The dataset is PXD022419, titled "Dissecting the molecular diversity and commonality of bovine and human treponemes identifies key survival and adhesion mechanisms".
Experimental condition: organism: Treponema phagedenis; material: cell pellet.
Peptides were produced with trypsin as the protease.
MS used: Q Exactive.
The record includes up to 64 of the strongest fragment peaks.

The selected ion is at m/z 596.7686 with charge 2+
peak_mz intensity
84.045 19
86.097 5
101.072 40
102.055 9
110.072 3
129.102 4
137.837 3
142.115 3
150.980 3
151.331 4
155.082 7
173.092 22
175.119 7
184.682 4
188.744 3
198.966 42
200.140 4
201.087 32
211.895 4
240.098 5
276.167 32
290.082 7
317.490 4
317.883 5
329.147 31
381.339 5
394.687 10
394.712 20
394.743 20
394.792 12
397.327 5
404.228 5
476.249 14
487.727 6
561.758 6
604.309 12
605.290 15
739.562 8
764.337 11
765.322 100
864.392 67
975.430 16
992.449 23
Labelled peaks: 175.12 -> y1 +R, 276.17 -> y2 +T, 476.25 -> y4 +AQ[Deamidated], 605.29 -> y5 +E, 765.32 -> y6 +C[Carbamidomethyl], 864.39 -> y7 +V, 992.45 -> y8 +Q, 201.09 -> b2 +AE, 329.15 -> b3 +Q, 975.43 -> y8-NH3, 487.73 -> y8-H2O^2, 173.09 -> a2, 290.08 -> internal C[Carbamidomethyl]E, 84.05 -> imm. E-H2O, 101.07 -> imm. Q, 102.06 -> imm. E
Top hit: AEQVC[Carbamidomethyl]EAQ[Deamidated]TR
ID confidence: 0.80
Observed mass: 1191.523 Da